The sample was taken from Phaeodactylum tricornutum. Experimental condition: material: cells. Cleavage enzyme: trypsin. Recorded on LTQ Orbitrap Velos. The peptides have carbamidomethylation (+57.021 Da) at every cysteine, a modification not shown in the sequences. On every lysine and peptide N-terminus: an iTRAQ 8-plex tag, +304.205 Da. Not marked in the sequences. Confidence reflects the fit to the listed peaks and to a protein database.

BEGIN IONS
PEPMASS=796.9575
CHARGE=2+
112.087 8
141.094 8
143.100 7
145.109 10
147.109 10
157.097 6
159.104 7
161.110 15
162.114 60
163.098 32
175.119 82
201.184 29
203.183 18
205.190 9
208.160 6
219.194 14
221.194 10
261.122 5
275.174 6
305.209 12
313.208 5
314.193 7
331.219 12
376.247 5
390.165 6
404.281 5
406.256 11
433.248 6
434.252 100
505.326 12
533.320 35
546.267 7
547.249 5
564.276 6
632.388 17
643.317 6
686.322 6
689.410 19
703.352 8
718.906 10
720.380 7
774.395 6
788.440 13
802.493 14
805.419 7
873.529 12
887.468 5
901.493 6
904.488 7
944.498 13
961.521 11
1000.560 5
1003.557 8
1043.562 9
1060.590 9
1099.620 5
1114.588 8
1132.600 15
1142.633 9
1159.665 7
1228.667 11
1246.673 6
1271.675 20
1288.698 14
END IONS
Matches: {"EVVGLAPYERR": "99%"}
Mods: only the fixed ones
Molecular formula: C64[13C]7H117N20[15N]O20
Mass error: +1.0 ppm
Backbone bonds with an ion: 8 of 10
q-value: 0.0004
Source protein: 60S ribosomal protein L36 (PHATRDRAFT_18859, B7FTL3)
Protein's organism: Phaeodactylum tricornutum
Identified fragments: 112.087 Imm-R-NH3, 157.097 internal-VG, 175.119 y1, 261.122 internal-PY, 305.209 tag ion, 313.208 y2-H2O, 314.193 y2-NH3, 331.219 y2, 390.165 internal-PYE, 406.256 a1, 434.252 b1, 505.326 a2, 533.320 b2, 546.267 internal-PYER, 632.388 b3, 689.410 b4, 703.352 y5-NH3, 720.380 y5, 774.395 y6-NH3, 788.440 p-NH3^2, 802.493 b5, 873.529 b6, 887.468 y7-NH3, 904.488 y7, 944.498 y8-NH3, 961.521 y8, 1043.562 y9-NH3, 1060.590 y9, 1142.633 y10-NH3, 1159.665 y10